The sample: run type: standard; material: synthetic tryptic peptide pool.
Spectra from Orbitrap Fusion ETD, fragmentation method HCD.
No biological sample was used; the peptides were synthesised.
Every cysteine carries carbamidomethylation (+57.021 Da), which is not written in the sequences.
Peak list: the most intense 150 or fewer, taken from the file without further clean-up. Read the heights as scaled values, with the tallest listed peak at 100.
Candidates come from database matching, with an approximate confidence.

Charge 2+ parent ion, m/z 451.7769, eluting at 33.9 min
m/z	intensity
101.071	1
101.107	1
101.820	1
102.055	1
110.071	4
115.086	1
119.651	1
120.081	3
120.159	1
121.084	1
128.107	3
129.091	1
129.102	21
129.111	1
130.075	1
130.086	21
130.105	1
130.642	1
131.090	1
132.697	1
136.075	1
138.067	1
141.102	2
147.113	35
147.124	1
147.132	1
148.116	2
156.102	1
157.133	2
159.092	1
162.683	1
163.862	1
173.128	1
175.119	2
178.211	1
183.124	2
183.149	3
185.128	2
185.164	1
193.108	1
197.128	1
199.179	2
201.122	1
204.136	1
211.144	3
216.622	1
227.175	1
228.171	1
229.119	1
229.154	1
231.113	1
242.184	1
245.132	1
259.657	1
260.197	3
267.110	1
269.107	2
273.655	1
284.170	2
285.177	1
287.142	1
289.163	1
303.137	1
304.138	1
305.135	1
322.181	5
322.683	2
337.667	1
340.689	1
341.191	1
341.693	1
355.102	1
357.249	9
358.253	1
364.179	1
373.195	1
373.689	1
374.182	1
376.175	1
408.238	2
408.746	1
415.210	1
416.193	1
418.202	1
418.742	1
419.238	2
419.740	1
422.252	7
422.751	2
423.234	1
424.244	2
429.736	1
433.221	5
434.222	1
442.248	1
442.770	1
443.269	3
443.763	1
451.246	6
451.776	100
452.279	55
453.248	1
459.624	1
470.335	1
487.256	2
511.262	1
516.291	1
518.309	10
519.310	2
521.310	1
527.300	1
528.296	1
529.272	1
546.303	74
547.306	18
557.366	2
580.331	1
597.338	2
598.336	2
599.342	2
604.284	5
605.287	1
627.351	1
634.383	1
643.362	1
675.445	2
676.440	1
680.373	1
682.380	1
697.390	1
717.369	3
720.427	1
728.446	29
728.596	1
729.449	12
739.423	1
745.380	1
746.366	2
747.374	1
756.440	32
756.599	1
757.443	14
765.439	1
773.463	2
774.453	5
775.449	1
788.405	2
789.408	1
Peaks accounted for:
147.113  y1 +K
260.197  y2 +L
357.249  y3 +P
470.335  y4 +L
557.366  y5 +S
720.427  y6 +Y
183.124  b1 +(+26.02)-R
433.221  b3 +YS
546.303  b4 +L
273.655  b4++
643.362  b5 +P
322.181  b5++
756.440  b6 +L
129.102  y1-H2O
130.086  y1-NH3
242.184  y2-H2O
415.210  b3-H2O
416.193  b3-NH3
528.296  b4-H2O
529.272  b4-NH3
518.309  a4
728.446  a6
442.770  precursor-H2O++
451.776  precursor++
173.128  internal SL-CO
183.149  internal LP-CO
201.122  internal SL
211.144  internal LP
101.107  imm K
136.075  imm Y
131.090  y1-NH3 iso1
148.116  y1 iso1
322.683  b5++ iso1
358.253  y3 iso1
434.222  b3 iso1
452.279  precursor++ iso1
519.310  a4 iso1
547.306  b4 iso1
729.449  a6 iso1
757.443  b6 iso1
Top candidate: (+26.02)-RYSLPLK
Probability: 85%
Modified residues: an acetaldehyde adduct on the N-terminus; Precursor mass error: +0.8 ppm; Intensity explained: 80%; Bonds covered: 6 of 6; Precursor neutral mass: 901.539 Da; Residues whose order the peaks leave open: none